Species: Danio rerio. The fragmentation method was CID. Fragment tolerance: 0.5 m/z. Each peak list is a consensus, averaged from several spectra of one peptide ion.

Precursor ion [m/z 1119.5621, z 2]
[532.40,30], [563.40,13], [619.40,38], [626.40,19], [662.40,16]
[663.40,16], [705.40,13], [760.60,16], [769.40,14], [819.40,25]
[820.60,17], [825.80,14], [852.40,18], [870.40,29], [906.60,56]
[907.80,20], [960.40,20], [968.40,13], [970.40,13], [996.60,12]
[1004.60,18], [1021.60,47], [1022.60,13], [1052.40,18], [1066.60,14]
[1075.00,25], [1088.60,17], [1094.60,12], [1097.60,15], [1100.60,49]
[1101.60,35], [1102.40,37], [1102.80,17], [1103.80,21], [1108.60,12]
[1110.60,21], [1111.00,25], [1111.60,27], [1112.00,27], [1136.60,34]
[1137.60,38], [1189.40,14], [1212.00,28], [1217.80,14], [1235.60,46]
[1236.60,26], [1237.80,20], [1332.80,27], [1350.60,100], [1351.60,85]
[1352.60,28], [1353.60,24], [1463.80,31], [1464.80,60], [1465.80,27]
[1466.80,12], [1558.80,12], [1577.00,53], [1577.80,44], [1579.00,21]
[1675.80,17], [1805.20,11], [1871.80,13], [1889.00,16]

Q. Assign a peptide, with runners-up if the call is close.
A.
* VM(ox)STGAVLLDVDDSSLSSIGQK (confidence 0.99)

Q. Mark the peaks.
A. 532.40 y5, 563.40 b6, 619.40 y6, 662.40 b7, 819.40 y8, 906.60 y9, 996.60 y20++, 1004.60 y10-NH3, 1021.60 y10, 1022.60 y10 M+1, 1110.60 precursor-H2O++, 1136.60 y11, 1235.60 y12, 1236.60 y12 M+1, 1332.80 b13, 1350.60 y13, 1351.60 y13 M+1, 1463.80 y14, 1577.00 y15, 1577.80 y15 M+1, 1675.80 y16, 1889.00 b19-H2O

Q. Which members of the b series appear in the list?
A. b6, b7 and b13.

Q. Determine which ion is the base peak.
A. The ion at m/z 1350.60 is y13, corresponding to the last 13 residues (DVDDSSLSSIGQK), charge 1+.

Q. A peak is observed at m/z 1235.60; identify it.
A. The annotation at m/z 1235.60 is y12, which stands for the last 12 residues (VDDSSLSSIGQK), charge 1+.